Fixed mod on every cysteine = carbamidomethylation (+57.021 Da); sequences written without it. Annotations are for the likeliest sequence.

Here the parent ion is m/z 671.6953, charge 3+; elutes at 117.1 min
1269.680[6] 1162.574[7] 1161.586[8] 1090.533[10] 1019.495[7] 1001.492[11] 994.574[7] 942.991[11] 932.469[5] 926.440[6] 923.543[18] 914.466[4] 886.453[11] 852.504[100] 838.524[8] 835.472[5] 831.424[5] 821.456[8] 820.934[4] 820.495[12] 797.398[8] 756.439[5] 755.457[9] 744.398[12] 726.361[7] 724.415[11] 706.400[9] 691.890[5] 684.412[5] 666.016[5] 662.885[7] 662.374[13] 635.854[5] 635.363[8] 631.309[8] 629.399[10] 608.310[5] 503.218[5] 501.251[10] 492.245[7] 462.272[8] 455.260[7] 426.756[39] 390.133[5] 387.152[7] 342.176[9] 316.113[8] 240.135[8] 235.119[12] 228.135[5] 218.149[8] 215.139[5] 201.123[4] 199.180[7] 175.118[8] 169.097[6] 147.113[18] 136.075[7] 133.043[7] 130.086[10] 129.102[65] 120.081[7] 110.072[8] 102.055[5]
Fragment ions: y1 (147.113), y2 (218.149), y7 (684.412), y8 (755.457), y9 (852.504), y9(2+) (426.756), y10 (923.543), y10(2+) (462.272), y11 (994.574), y14 (1269.680), y15(2+) (691.890), y17(2+) (820.934), y18(2+) (886.453), y19(2+) (942.991), b5 (631.309), b6 (744.398), b7 (831.424), b8 (932.469), b9 (1019.495), b10 (1090.533), b11 (1161.586), y1-H2O (129.102), y1-NH3 (130.086), y2-NH3 (201.123), y9-NH3 (835.472), b8-H2O (914.466), b9-H2O (1001.492), b9-H2O(2+) (501.251), precursor-NH3(3+) (666.016), AP internal (169.097), AAP internal (240.135), MEE internal (390.133), LMEE internal (503.218), Imm-E (102.055)
Peptide call: KLMEEISTSAAPAARPAAAK 99%
Formula: C86H149N25O28S; Calculated monoisotopic mass: 2012.0725 Da; Backbone bonds with an ion: 14 of 19; Source protein: E1A-binding protein p400 (EP400, Q96L91); Position in protein: 1438-1457; Observed mass: 2012.064 Da

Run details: Sample species: Homo sapiens. The sample: material: cell line; strain: PEO4. The protease used was trypsin. Spectra were acquired by HCD fragmentation.